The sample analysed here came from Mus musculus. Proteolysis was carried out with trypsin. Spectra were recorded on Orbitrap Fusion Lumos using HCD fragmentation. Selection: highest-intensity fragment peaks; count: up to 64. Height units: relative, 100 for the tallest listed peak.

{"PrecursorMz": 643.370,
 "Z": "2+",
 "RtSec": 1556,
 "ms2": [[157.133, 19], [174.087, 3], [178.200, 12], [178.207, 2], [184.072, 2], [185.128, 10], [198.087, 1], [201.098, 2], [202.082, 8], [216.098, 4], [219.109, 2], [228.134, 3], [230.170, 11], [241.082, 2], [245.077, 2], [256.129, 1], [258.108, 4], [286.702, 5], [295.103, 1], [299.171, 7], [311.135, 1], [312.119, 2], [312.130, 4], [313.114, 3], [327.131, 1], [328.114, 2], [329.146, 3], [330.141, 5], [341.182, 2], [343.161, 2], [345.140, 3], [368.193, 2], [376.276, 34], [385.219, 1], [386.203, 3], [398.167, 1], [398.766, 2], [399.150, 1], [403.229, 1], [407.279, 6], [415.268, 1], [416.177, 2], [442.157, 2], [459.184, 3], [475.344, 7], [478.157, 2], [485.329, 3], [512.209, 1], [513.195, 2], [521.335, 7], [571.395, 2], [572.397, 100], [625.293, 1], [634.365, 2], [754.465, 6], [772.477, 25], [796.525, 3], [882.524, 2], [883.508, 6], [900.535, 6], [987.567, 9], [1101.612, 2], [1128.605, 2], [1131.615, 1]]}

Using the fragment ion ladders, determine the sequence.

A precursor at m/z 643.370 with charge 2+ means a neutral mass of 1284.725 Da.

y series, reading in from the C-terminus, initial value water plus a proton (19.018):
y1 376.276: +357.258 = K(+229.16)
y2 475.344: +99.068 = V
y3 572.397: +97.053 = P
y5 772.477: +200.080 = possibly A + E
y6 900.535: +128.058 = Q
y7 987.567: +87.032 = S
y8 1101.612: +114.045 = N
MH+ - last y ion: 184.12 = possibly A + L/I

With a proton (1.007) as the starting point, the b ladder from the N-terminus reads:
b2 185.128: +184.121 = possibly A + L/I
b3 299.171: +114.043 = N
b4 386.203: +87.032 = S

Result: {184.121}NSQ{200.080}PVK[TMT6plex], incomplete where a mass is shown.

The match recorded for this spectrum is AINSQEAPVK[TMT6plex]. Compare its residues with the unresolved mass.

AI accounts for the 184.121 gap (calc. 184.121).
EA accounts for the 200.080 gap (calc. 200.080).
Total: 1284.724 Da calculated, 1284.725 Da from the precursor.

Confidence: 99%
Interpreted peaks: {"a(2)": 157.133, "internal NS-28": 174.087, "internal NS-18": 184.072, "b(2)": 185.128, "internal SQ-18": 198.087, "internal NS": 202.082, "internal SQ": 216.098, "internal IN": 228.134, "whole tag": 230.170, "internal QE": 258.108, "b(3)": 299.171, "internal QEA-18": 311.135, "internal NSQ-18": 312.130, "internal SQE-18": 327.131, "internal QEA": 329.146, "internal NSQ": 330.141, "internal SQE": 345.140, "b(4)-18": 368.193, "y(1)": 376.276, "b(4)": 386.203, "internal SQEA": 416.177, "internal NSQE": 459.184, "y(2)": 475.344, "y(3)": 572.397, "b(6)-18": 625.293, "parent-18^2+": 634.365, "y(5)-18": 754.465, "y(5)": 772.477, "y(6)-18": 882.524, "y(6)-17": 883.508, "y(6)": 900.535, "y(7)": 987.567, "y(8)": 1101.612}